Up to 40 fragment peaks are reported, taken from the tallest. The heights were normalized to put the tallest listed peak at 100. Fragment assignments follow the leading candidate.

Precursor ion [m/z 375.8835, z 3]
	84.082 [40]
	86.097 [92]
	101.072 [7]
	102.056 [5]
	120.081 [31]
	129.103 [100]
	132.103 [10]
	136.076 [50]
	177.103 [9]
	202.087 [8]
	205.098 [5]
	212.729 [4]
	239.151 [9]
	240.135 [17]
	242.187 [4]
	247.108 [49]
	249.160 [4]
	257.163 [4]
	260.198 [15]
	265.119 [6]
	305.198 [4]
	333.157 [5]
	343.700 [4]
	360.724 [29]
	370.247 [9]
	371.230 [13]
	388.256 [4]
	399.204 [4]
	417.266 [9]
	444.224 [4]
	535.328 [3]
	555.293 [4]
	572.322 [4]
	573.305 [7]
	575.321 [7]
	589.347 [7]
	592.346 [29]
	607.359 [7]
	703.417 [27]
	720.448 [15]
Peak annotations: {"y(1)+": 132.103, "y(2)+": 260.198, "y(3)+": 388.256, "y(4)+": 535.328, "y(5)+": 592.346, "y(6)+": 720.448, "y(6)++": 360.724, "y(7)++": 417.266, "y(2)-H2O+": 242.187, "y(3)-H2O+": 370.247, "y(3)-NH3+": 371.230, "y(5)-NH3+": 575.321, "y(6)-NH3+": 703.417, "b(5)-H2O+": 573.305, "a(1)+": 102.056, "a(2)+": 265.119, "int. GF-CO": 177.103, "int. GF": 205.098, "int. QK": 257.163, "int. GFQ": 333.157, "immonium K-NH3": 84.082, "immonium L/I": 86.097, "immonium Q": 101.072, "immonium F": 120.081, "immonium Y": 136.076}
Shortlist:
- EYIKGFQKL: near certain, 99%
Error: +5.0 ppm; Backbone bonds with an ion: 7 of 8; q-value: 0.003; Protein: Probable ATP-dependent RNA helicase DDX52 (DDX52, Q9Y2R4); Protein positions: 540-548; Measured neutral mass: 1124.629 Da; Order taken from the database: E1-Y2

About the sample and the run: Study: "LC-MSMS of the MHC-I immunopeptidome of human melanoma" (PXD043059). The specimen is from Homo sapiens. The sample: extract: MHC class I immunoprecipitated peptides. No enzymatic digestion preceded the measurement of these peptides. Acquisition instrument: orbitrap.